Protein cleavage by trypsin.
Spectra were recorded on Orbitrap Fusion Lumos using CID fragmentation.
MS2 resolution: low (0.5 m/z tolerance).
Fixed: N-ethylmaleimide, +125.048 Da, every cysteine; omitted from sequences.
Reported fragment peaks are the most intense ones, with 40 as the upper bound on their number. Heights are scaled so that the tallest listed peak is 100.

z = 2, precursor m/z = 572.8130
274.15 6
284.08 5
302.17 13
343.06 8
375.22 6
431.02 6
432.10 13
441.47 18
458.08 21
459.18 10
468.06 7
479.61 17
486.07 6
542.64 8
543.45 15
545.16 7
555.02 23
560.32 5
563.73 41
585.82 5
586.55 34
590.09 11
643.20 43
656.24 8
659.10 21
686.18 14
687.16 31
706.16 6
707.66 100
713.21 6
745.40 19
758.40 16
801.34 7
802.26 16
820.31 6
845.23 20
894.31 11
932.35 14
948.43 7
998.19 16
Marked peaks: 375.22 y3 +DLK, 432.10 y4 +G, 545.16 y5 +I, 659.10 y6 +N, 758.40 y7 +V, 845.23 y8 +S, 479.61 y9(2+) +L, 486.07 b5, 713.21 b7 +NI, 998.19 b10 +GDL, 468.06 b5-18, 458.08 a5, 563.73 precursor-18(2+)
First choice: ADLSVNIGDLK (0.99)
Mass error: -1.8 ppm; Matched intensity: 31%; Bonds covered: 8 of 10; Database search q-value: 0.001; Order taken from the database: A1-D2, D9-L10